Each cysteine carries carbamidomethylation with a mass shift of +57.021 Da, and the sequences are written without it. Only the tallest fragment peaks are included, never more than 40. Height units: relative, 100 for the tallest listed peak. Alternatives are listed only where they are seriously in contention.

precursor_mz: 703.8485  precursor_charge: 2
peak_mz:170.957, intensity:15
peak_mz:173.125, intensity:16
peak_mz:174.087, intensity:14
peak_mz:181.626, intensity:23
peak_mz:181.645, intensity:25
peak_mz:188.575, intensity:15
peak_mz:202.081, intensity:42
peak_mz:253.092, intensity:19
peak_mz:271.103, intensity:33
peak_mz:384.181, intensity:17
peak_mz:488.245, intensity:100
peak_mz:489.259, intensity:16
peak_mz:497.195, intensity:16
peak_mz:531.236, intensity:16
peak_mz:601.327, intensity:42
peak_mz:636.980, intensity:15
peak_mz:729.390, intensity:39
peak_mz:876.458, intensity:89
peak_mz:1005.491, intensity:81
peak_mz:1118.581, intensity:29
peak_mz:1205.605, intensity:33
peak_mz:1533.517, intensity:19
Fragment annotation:
488.245,y4
601.327,y5 +L
729.390,y6 +Q
876.458,y7 +F
1005.491,y8 +E
1118.581,y9 +L
1205.605,y10 +S
202.081,b2 +NS
531.236,b5 +SLE
271.103,b3-H2O
384.181,b4-H2O
174.087,a2
Call: NSSLEFQLPESR, probability 0.99
Mods: none; Formula: C60H95N17O22; Matched intensity: 75%; From protein: Actin-like protein ARP8 (ARP8, Q12386); Organism: Saccharomyces cerevisiae; Order taken from the database: N1-S2, P9-R12

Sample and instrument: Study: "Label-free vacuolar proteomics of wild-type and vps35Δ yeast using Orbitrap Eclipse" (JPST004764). Sample organism: Saccharomyces cerevisiae. The peptides result from digestion with trypsin. Run on Orbitrap Eclipse, fragmented with HCD.